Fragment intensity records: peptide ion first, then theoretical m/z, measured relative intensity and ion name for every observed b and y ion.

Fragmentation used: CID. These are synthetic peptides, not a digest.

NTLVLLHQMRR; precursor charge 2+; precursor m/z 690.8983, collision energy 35
216.10   158 (b2),
329.18   368 (b3),
331.22   105 (y2),
364.19   53 (y5++),
420.73   211 (y6++),
428.25   368 (b4),
460.27   105 (b8++),
462.26   105 (y3),
477.28   158 (y7++),
525.79   631 (b9++),
526.81   579 (y8++),
541.33   263 (b5),
583.35   263 (y9++),
590.32   263 (y4),
603.84   263 (b10++),
633.88   368 (y10++),
654.42   1000 (b6),
727.38   263 (y5),
791.48   158 (b7),
840.46   211 (y6),
919.54   211 (b8),
953.55   211 (y7),
1050.58   211 (b9),
1052.61   158 (y8),
1165.70   53 (y9),
1206.68   895 (b10)

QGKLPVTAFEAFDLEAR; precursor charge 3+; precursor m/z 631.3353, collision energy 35
244.65   20 (y4++),
246.16   170 (y2),
314.18   10 (b3),
362.72   60 (b7++),
375.20   280 (y3),
398.24   90 (b8++),
411.21   40 (y7++),
427.27   40 (b4),
471.77   230 (b9++),
475.73   80 (y8++),
488.28   260 (y4),
536.30   570 (b10++),
549.27   180 (y9++),
571.81   990 (b11++),
584.79   70 (y10++),
603.31   620 (y5),
623.39   80 (b6),
645.35   150 (b12++),
702.86   450 (b13++),
724.44   50 (b7),
733.37   20 (y13++),
750.38   1000 (y6),
759.40   310 (b14++),
789.91   20 (y14++),
795.47   140 (b8),
821.42   660 (y7),
823.92   630 (b15++),
853.96   30 (y15++),
859.44   310 (b16++),
882.47   10 (y16++),
942.54   70 (b9),
950.46   270 (y8),
1071.58   20 (b10),
1097.53   110 (y9)

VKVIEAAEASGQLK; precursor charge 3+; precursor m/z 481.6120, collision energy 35
147.11   71 (y1),
228.17   71 (b2),
260.20   95 (y2),
266.66   119 (y5++),
302.18   238 (y6++),
320.71   71 (b6++),
327.24   48 (b3),
356.22   357 (b7++),
366.70   190 (y7++),
388.26   71 (y3),
402.22   167 (y8++),
420.74   810 (b8++),
437.74   143 (y9++),
440.32   214 (b4),
445.28   786 (y4),
456.26   571 (b9++),
499.78   405 (b10++),
502.26   167 (y10++),
528.29   71 (b11++),
532.31   833 (y5),
558.80   95 (y11++),
569.37   167 (b5),
592.32   190 (b12++),
603.35   1000 (y6),
608.33   143 (y12++),
640.40   500 (b6),
648.86   310 (b13++),
672.38   71 (y13++),
711.44   286 (b7),
732.39   262 (y7),
803.43   48 (y8),
840.48   214 (b8),
911.52   48 (b9)

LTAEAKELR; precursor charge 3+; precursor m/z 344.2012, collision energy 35
175.12   20 (y1),
215.14   110 (b2),
288.20   50 (y2),
308.69   290 (y5++),
373.21   20 (y6++),
408.73   990 (y7++),
415.22   50 (b4),
417.25   30 (y3),
459.26   1000 (y8++),
616.38   10 (y5)

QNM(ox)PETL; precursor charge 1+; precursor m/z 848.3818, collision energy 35
243.11   69 (b2),
390.14   724 (b3),
459.24   1000 (y4),
487.20   23 (b4),
606.28   437 (y5),
616.24   138 (b5),
717.29   598 (b6),
720.32   57 (y6)

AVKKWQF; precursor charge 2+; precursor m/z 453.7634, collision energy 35
166.09   50 (y1),
171.11   160 (b2),
294.14   50 (y2),
299.21   30 (b3),
304.66   20 (y4++),
307.19   30 (b5++),
368.71   660 (y5++),
371.22   90 (b6++),
418.24   250 (y6++),
427.30   80 (b4),
480.22   1000 (y3),
608.32   200 (y4),
613.38   630 (b5),
736.41   520 (y5),
741.44   60 (b6)

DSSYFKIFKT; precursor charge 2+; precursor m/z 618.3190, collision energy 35
203.07   60 (b2),
248.16   220 (y2),
290.10   50 (b3),
392.24   20 (y6++),
395.23   150 (y3),
453.16   70 (b4),
473.77   190 (y7++),
494.74   40 (b8++),
508.31   320 (y4),
517.29   730 (y8++),
558.79   350 (b9++),
560.81   570 (y9++),
600.23   1000 (b5),
636.41   180 (y5),
728.33   60 (b6),
783.48   410 (y6),
841.41   430 (b7),
946.54   150 (y7),
988.48   850 (b8),
1033.57   90 (y8),
1116.57   100 (b9)

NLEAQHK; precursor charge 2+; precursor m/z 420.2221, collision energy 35
147.11   40 (y1),
228.13   270 (b2),
284.17   110 (y2),
306.66   30 (y5++),
347.17   20 (b6++),
357.18   150 (b3),
363.20   170 (y6++),
412.23   1000 (y3),
428.21   20 (b4),
483.27   300 (y4),
556.27   30 (b5),
612.31   940 (y5),
693.33   80 (b6),
725.39   10 (y6)

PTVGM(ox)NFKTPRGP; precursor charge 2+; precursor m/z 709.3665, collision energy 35
426.25   1000 (y4),
527.29   750 (y5),
560.78   250 (y10++),
610.32   562 (y11++),
623.32   312 (b11++),
651.83   375 (b12++),
655.39   438 (y6),
660.84   312 (y12++),
763.34   125 (b7),
802.46   125 (y7),
891.44   375 (b8),
916.50   188 (y8),
992.49   312 (b9),
1120.56   125 (y10)

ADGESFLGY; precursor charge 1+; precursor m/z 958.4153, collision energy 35
352.19   20 (y3),
373.14   50 (b4),
460.17   40 (b5),
499.26   90 (y4),
586.29   70 (y5),
607.24   250 (b6),
715.33   20 (y6),
720.32   1000 (b7),
772.35   70 (y7),
777.34   510 (b8)

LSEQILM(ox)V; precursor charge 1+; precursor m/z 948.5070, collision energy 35
378.21   90 (y3),
458.22   110 (b4),
491.29   80 (y4),
571.31   390 (b5),
619.35   100 (y5),
684.39   530 (b6),
748.39   80 (y6),
831.43   1000 (b7),
835.42   20 (y7)

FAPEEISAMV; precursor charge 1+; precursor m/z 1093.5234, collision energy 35
574.25   60 (b5),
687.33   190 (b6),
774.37   130 (b7),
845.40   560 (b8),
875.42   430 (y8),
976.44   1000 (b9)

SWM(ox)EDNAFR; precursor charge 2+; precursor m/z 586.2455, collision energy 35
175.12   30 (y1),
274.12   470 (b2),
322.19   230 (y2),
393.22   130 (y3),
421.15   110 (b3),
449.69   500 (y7++),
507.27   170 (y4),
542.73   150 (y8++),
550.20   70 (b4),
622.29   280 (y5),
665.22   80 (b5),
751.34   800 (y6),
779.27   40 (b6),
850.30   100 (b7),
898.37   1000 (y7),
997.37   50 (b8)

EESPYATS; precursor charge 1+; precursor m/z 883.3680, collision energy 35
441.20   11 (y4),
538.25   916 (y5),
606.24   116 (b5),
625.28   411 (y6),
677.28   737 (b6),
778.33   1000 (b7)